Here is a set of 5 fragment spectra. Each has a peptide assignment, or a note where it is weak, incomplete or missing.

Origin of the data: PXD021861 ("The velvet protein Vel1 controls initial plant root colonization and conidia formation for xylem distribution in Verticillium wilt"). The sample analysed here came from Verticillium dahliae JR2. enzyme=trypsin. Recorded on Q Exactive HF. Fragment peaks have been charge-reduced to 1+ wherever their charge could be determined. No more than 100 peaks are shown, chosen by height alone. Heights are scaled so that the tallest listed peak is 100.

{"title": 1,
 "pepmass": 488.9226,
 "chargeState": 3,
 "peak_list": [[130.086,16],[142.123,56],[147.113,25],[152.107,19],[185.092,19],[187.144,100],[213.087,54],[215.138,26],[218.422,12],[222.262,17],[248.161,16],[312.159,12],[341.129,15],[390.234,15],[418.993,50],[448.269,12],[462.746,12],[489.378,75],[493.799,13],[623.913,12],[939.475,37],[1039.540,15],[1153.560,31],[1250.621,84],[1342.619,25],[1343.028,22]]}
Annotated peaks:
* 130.086 = y1-NH3
* 147.113 = y1
* 185.092 = internal-PD-CO
* 187.144 = a2
* 213.087 = internal-PD
* 215.138 = b2
* 248.161 = y2
* 390.234 = y4
* 939.475 = y9
* 1153.560 = y11
* 1250.621 = y12
Putative IDs:
1. LTPDVDALDIAATK + a sodium ion in place of a proton (+21.982 Da) (site open) [0.40]
2. none of these [0.60]

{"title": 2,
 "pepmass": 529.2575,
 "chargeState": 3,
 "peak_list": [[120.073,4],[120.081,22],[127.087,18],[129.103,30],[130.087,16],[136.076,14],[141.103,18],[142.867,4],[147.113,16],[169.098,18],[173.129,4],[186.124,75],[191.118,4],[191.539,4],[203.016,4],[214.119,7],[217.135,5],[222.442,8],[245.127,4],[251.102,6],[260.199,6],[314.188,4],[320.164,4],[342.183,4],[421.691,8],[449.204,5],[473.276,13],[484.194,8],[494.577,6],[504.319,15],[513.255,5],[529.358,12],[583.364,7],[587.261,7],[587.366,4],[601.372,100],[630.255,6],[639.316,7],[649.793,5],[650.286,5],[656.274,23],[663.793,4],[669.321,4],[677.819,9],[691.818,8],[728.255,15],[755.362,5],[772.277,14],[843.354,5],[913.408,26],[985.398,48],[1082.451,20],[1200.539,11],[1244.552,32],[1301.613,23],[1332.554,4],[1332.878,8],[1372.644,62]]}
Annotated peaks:
* 120.081 = immonium F
* 129.103 = y1-H2O
* 130.087 = y1-NH3
* 147.113 = y1
* 186.124 = a2
* 214.119 = b2
* 260.199 = y2
* 342.183 = internal-PPF
* 449.204 = internal-AFET
* 504.319 = y4
* 513.255 = y9^2+
* 601.372 = y5
* 677.819 = y12-H2O^2+
* 985.398 = b9
* 1082.451 = b10
* 1301.613 = y11
* 1372.644 = y12
Putative IDs:
1. NVAFETGLDPPFLK and a calcium ion in place of two protons (+37.947 Da), position not fixed by the fragments [0.90]

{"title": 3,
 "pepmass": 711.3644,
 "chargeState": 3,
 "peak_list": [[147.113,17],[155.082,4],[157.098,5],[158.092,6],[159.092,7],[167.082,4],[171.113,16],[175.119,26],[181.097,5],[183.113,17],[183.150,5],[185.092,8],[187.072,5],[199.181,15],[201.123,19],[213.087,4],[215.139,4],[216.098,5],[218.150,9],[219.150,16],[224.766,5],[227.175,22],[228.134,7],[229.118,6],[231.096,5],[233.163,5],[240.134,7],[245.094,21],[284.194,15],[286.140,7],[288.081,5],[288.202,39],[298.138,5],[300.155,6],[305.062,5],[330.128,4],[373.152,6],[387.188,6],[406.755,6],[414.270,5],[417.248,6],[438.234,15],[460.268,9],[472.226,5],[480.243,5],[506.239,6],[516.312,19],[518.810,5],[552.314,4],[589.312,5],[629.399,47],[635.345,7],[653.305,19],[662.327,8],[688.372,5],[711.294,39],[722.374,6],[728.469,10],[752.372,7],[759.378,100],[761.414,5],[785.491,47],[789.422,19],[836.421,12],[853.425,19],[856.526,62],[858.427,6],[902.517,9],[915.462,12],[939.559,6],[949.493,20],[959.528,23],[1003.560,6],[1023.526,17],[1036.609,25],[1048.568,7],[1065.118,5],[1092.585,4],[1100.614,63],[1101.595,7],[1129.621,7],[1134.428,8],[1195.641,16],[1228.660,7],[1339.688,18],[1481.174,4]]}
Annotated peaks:
* 158.092 = y1-NH3
* 175.119 = y1
* 187.072 = b2
* 228.134 = internal-VGA
* 288.202 = y2
* 300.155 = b3
* 373.152 = internal-GAPM(+15.99)
* 387.188 = b4
* 417.248 = y3
* 472.226 = internal-PM(+15.99)AGV
* 516.312 = y4
* 629.399 = y5
* 728.469 = y6
* 785.491 = y7
* 856.526 = y8
* 939.559 = y9-CH4SO
* 1003.560 = y9
* 1036.609 = y10-CH4SO
* 1100.614 = y10
* 1228.660 = y12
Putative IDs:
1. ADLSDSSQVGAPM(+15.99)AGVLVELR selected as M+1 [0.99]

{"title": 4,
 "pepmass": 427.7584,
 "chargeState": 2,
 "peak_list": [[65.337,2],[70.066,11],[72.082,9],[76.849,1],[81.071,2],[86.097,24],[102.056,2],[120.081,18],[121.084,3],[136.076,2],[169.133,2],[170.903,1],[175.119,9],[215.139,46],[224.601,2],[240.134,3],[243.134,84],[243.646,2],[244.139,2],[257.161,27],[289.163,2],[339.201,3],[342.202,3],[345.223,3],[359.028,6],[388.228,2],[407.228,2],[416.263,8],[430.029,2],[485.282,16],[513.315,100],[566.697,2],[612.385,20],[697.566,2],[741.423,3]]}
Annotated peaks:
* 70.066 = immonium P
* 72.082 = immonium V
* 86.097 = immonium L/I
* 215.139 = a2
* 243.134 = b2
* 244.139 = b2 isotope
* 257.161 = y4^2+
* 342.202 = b3
* 416.263 = y3
* 513.315 = y4
* 612.385 = y5
* 741.423 = y6
Putative IDs:
1. IQ(+0.98)VPRLQ [0.40]
2. IQ(+0.98)VRPLQ [0.20]
3. none of these [0.40]

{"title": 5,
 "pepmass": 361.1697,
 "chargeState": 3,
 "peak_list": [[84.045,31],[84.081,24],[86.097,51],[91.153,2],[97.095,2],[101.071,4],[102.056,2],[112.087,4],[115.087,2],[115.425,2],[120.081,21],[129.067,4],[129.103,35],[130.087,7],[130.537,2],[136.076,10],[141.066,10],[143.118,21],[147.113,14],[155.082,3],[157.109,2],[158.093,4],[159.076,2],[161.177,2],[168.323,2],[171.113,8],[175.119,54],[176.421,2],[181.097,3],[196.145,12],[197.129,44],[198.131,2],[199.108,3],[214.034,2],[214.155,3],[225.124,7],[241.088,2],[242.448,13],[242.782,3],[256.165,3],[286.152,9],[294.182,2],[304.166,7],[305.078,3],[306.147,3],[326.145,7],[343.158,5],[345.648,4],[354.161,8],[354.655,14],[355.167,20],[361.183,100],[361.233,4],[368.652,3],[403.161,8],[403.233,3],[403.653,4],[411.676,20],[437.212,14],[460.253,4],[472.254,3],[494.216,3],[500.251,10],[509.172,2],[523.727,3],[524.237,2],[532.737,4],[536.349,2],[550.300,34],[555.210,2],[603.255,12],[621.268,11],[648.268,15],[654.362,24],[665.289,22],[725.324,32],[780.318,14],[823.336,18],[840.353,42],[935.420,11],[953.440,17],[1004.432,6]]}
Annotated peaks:
* 84.045 = immonium E-H2O
* 86.097 = immonium L/I
* 101.071 = a1
* 102.056 = immonium E
* 112.087 = immonium R-NH3
* 157.109 = y1-H2O
* 158.093 = y1-NH3
* 175.119 = y1
* 181.097 = y3^2+
* 214.155 = a2
* 225.124 = b2-NH3
* 286.152 = y2-H2O
* 304.166 = y2
* 355.167 = p-H2O^3+
* 411.676 = y7-H2O^2+
* 460.253 = y4
* 509.172 = b4
* 823.336 = y7-NH3
* 840.353 = y7
* 935.420 = y8-H2O
* 953.440 = y8
Putative IDs:
1. QLDNIVGER and a calcium ion in place of two protons (+37.947 Da), position not fixed by the fragments [0.90]